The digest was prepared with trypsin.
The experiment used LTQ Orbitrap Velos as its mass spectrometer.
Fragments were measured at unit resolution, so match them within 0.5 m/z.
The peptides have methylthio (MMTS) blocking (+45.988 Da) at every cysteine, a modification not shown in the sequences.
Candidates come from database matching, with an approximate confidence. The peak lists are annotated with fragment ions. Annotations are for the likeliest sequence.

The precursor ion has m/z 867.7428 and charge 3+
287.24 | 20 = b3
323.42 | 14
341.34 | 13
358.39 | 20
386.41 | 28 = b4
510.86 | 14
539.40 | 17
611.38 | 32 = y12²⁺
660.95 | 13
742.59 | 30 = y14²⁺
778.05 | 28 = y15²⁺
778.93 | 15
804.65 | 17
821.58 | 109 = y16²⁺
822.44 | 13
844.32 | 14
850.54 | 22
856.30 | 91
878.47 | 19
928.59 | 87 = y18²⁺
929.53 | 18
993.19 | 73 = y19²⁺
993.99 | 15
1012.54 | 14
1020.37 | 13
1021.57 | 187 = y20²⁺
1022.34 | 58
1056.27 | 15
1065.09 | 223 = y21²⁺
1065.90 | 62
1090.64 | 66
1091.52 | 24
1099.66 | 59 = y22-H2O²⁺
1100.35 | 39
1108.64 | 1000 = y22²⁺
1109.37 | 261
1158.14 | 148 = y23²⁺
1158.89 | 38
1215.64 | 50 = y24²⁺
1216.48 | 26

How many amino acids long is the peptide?
Length: 26 residues.

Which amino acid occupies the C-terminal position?
Arginine (R)

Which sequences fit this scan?
GNDVSSGETLSAYVGSGPPQGTDLHR
Estimated confidence: confident, 99%

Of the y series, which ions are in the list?
y12, y14, y15, y16, y18, y19, y20, y21, y22, y23 and y24.

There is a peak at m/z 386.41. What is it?
The signal at m/z 386.41 corresponds to b4, namely the first 4 residues (GNDV), charge 1+.